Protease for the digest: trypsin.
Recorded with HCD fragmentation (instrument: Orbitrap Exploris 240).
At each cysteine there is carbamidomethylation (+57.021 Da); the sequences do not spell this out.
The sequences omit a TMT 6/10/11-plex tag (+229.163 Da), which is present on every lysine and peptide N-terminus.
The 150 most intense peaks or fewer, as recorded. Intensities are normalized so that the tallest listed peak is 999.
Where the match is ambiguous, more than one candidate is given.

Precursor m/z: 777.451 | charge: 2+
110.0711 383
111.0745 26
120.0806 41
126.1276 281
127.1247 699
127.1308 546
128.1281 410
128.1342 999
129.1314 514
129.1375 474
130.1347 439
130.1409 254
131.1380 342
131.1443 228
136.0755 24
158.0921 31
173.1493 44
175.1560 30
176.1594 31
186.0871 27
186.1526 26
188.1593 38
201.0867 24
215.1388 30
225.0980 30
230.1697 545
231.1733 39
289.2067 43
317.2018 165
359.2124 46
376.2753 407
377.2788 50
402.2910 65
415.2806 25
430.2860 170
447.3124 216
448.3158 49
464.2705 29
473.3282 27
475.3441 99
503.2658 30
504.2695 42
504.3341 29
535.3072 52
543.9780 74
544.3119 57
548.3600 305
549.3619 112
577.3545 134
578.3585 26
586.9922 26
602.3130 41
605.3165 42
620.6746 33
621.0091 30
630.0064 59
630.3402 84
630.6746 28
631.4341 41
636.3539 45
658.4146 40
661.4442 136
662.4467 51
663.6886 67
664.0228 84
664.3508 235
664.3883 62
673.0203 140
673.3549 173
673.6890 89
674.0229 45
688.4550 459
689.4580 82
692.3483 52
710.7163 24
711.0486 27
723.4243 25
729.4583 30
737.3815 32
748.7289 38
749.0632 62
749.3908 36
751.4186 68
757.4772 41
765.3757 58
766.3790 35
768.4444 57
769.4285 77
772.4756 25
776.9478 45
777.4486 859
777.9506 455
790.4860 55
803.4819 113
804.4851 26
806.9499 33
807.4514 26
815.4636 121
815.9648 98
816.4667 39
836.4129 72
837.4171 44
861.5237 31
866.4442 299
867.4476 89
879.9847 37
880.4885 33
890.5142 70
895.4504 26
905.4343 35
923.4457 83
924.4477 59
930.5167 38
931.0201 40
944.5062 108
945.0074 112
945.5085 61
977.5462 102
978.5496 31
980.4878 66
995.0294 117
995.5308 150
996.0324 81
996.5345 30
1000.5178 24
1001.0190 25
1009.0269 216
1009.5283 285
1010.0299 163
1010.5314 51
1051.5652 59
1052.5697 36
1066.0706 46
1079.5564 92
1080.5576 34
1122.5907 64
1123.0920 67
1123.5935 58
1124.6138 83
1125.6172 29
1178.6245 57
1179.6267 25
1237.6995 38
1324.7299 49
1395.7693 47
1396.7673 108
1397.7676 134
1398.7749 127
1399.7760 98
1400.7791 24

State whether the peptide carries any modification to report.
Yes - deamidation on N6.

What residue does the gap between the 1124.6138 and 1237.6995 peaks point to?
The interval measures 113.0857 and matches leucine or isoleucine (L/I), residue mass 113.0841.

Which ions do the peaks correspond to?
120.0806: Imm-F; 126.1276: reporter; 127.1247: reporter; 127.1308: reporter; 128.1281: reporter; 128.1342: reporter; 129.1314: reporter; 129.1375: reporter; 130.1347: reporter; 130.1409: reporter; 131.1380: reporter; 131.1443: reporter; 230.1697: tag ion; 231.1733: tag ion 13C; 289.2067: a1; 317.2018: b1; 376.2753: y1; 377.2788: y1 13C; 402.2910: a2; 430.2860: b2; 475.3441: y2; 577.3545: b3; 578.3585: b3 13C; 631.4341: y4; 664.3883: b4; 688.4550: y5; 689.4580: y5 13C; 723.4243: a5; 751.4186: b5; 768.4444: parent-H2O++; 777.4486: parent++; 777.9506: parent++ 13C; 803.4819: y6; 804.4851: y6 13C; 866.4442: b6; 867.4476: b6 13C; 890.5142: y7; 977.5462: y8; 978.5496: y8 13C; 980.4878: b8; 1051.5652: a9; 1052.5697: a9 13C; 1079.5564: b9; 1080.5576: b9 13C; 1124.6138: y9; 1125.6172: y9 13C; 1178.6245: b10; 1179.6267: b10 13C; 1237.6995: y10

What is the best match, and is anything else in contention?
1. SLFSSN[Deamidated]GGVVK: 99%

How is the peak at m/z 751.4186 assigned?
At m/z 751.4186: b5, corresponding to the first 5 residues (SLFSS), charge 1+.

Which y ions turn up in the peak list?
y1, y2, y4, y5, y6, y7, y8, y9 and y10.